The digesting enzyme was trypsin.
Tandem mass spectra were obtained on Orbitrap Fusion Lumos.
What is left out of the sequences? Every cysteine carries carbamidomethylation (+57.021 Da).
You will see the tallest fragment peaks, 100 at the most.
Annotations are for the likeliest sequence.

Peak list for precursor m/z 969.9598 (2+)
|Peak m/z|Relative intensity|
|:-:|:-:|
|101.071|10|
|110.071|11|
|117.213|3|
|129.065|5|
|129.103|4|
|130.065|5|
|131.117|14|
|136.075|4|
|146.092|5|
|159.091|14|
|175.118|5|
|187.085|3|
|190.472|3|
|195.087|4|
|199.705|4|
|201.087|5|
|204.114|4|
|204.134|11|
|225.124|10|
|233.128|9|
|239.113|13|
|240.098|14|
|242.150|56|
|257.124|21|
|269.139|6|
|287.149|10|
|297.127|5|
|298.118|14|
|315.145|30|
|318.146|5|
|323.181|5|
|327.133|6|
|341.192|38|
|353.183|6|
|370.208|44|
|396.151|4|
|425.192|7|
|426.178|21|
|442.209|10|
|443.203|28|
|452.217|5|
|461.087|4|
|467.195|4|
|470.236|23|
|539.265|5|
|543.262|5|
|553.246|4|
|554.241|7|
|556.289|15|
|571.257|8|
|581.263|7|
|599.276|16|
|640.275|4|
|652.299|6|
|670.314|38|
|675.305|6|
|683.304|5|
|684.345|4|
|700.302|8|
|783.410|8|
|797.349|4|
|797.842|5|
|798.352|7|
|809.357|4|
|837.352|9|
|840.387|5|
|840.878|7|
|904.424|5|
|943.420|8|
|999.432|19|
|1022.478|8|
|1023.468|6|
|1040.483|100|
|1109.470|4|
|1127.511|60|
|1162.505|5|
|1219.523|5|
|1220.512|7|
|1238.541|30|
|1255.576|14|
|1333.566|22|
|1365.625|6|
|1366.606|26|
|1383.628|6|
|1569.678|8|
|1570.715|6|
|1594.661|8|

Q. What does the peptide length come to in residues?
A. Length: 16 residues.

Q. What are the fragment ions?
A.
  204.134 y2+ +GK
  341.192 y3+ +H
  470.236 y4+ +E
  599.276 y5+ +E
  670.314 y6+ +A
  943.420 y8+ +CI
  1040.483 y9+ +P
  1127.511 y10+ +S
  1255.576 y11+ +Q
  1383.628 y12+ +Q
  242.150 b2+ +IQ
  370.208 b3+ +Q
  556.289 b4+ +W
  684.345 b5+ +Q
  129.103 y1-H2O+
  323.181 y3-H2O+
  581.263 y5-H2O+
  652.299 y6-H2O+
  1022.478 y9-H2O+
  1238.541 y11-NH3+
  1365.625 y12-H2O+
  1366.606 y12-NH3+
  840.387 y14-H2O++
  840.878 y14-NH3++
  225.124 b2-NH3+
  353.183 b3-NH3+
  539.265 b4-NH3+
  195.087 HG internal
  201.087 AE internal
  257.124 QQ internal
  287.149 QW-CO internal
  315.145 QW internal
  396.151 EEH internal
  442.209 PCIA internal
  443.203 QQW internal
  571.257 QQWQ internal
  101.071 imm(Q)
  110.071 imm(H)
  159.091 imm(W)

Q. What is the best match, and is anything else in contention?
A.
1. IQQWQQSPCIAEEHGK (99%)

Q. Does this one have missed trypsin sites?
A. No, none.

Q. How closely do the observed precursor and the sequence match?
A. The calculated m/z equals 969.9600; accordingly, the error equals -0.2 ppm.

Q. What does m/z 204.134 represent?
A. m/z: 204.134 | Ion: y2+ | Description: the last 2 residues (GK), charge 1+